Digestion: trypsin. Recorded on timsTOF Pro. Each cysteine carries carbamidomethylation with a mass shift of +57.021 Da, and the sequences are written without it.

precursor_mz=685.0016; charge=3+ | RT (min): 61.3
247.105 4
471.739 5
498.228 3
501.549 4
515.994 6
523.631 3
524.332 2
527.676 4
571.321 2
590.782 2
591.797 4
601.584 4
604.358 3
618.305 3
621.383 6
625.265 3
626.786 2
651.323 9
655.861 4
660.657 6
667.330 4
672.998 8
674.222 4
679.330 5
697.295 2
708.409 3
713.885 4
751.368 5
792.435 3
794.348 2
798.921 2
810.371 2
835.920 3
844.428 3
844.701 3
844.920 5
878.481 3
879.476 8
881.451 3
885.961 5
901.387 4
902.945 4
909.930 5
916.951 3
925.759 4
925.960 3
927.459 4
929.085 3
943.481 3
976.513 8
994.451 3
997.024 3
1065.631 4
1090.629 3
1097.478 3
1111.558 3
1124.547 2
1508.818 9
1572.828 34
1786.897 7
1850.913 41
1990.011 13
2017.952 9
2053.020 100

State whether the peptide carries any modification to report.
Yes. The peptide carries the following: oxidation on M11.

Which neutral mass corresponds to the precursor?
Result 2051.983 Da; calc: (m/z − 1.00728) × 3.

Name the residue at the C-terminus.
Arginine [R].

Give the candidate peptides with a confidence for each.
TTYDFDRLVSM(ox)SPHVLR
How sure: very strong, 99%

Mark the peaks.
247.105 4 ?
471.739 5 y8^2
498.228 3 b8-17^2
501.549 4 ?
515.994 6 ?
523.631 3 ?
524.332 2 y4
527.676 4 ?
571.321 2 ?
590.782 2 b10-18^2
591.797 4 ?
601.584 4 ?
604.358 3 y5-17
618.305 3 ?
621.383 6 y5
625.265 3 ?
626.786 2 ?
651.323 9 y16^3
655.861 4 y11^2
660.657 6 ?
667.330 4 ?
672.998 8 ?
674.222 4 ?
679.330 5 parent-17^3
697.295 2 ?
708.409 3 y6
713.885 4 ?
751.368 5 ?
792.435 3 ?
794.348 2 ?
798.921 2 ?
810.371 2 ?
835.920 3 y14-17^2
844.428 3 y14^2
844.701 3 ?
844.920 5 ?
878.481 3 y8-64
879.476 8 ?
881.451 3 ?
885.961 5 ?
901.387 4 ?
902.945 4 ?
909.930 5 ?
916.951 3 y15-18^2
925.759 4 ?
925.960 3 y15^2
927.459 4 ?
929.085 3 ?
943.481 3 ?
976.513 8 ?
994.451 3 b8-18
997.024 3 ?
1065.631 4 ?
1090.629 3 y10-64
1097.478 3 ?
1111.558 3 b9
1124.547 2 ?
1508.818 9 y13-64
1572.828 34 y13
1786.897 7 ?
1850.913 41 y15
1990.011 13 ?
2017.952 9 ?
2053.020 100 parent